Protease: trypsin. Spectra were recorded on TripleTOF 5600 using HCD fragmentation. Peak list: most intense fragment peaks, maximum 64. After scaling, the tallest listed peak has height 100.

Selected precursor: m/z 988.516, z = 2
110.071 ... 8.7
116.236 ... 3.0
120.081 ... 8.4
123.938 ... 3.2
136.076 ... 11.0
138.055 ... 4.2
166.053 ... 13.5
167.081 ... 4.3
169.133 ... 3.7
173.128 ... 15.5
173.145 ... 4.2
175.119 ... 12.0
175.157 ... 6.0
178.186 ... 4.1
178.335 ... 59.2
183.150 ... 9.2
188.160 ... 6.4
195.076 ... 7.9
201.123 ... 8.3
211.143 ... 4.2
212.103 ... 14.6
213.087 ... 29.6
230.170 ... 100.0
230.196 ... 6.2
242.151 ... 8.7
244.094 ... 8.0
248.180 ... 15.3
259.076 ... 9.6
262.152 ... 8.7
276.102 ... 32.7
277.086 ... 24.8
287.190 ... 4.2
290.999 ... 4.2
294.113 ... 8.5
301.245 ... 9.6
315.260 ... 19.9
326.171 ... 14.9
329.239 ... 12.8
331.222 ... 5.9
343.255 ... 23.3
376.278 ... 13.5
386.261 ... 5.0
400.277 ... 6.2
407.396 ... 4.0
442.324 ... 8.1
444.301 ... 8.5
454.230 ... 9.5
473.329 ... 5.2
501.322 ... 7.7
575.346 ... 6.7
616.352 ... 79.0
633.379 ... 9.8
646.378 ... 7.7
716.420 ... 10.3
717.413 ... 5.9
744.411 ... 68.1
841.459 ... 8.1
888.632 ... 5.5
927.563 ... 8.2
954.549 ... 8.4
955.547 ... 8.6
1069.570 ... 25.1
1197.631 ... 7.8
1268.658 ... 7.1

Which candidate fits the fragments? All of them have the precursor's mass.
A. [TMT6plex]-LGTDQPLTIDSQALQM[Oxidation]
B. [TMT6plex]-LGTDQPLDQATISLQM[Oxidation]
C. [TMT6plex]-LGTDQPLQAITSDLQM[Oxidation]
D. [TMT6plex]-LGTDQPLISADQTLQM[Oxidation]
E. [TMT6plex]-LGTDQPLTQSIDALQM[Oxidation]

B
Series b and y, matched ions: 9 for A, 12 for B, 9 for C, 9 for D and 9 for E.

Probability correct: 0.99
Marked peaks: 166.053 (y1); 294.113 (y2); 343.255 (b1); 400.277 (b2); 501.322 (b3); 616.352 (b4); 744.411 (b5); 841.459 (b6); 954.549 (b7); 1069.570 (b8); 1197.631 (b9); 1268.658 (b10); 276.102 (y2-H2O); 277.086 (y2-NH3); 315.260 (a1); 473.329 (a3); 326.171 (internal-PLD); 454.230 (internal-DQPL); 230.170 (cleaved tag); 955.547 (b7 13C)